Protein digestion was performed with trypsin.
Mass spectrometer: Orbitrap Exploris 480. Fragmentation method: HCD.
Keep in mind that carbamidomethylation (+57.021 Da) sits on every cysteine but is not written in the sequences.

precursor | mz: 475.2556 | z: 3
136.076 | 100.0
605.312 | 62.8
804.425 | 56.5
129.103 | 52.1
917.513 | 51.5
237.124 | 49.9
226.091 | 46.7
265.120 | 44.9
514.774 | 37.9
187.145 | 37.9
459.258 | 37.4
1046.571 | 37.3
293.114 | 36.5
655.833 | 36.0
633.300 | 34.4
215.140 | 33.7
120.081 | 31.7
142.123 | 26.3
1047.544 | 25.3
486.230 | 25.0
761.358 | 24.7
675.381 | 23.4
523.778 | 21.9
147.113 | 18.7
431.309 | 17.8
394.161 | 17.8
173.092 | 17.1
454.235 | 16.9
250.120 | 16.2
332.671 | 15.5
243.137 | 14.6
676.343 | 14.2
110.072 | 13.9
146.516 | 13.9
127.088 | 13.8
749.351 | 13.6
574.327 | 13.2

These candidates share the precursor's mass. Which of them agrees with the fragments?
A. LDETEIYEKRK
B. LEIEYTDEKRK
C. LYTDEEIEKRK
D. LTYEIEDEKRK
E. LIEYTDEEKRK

D.

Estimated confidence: firm, 99%
What each peak is: 129.103 -> y1-H2O, 136.076 -> imm. Y, 147.113 -> y1, 187.145 -> a2, 215.140 -> b2, 237.124 -> int. TY-CO, 243.137 -> int. EI, 265.120 -> int. TY, 293.114 -> int. YE, 394.161 -> int. TYE, 431.309 -> y3, 459.258 -> y7(2+), 514.774 -> y8-H2O(2+), 523.778 -> y8(2+), 605.312 -> y9(2+), 655.833 -> y10(2+), 675.381 -> y5, 804.425 -> y6, 917.513 -> y7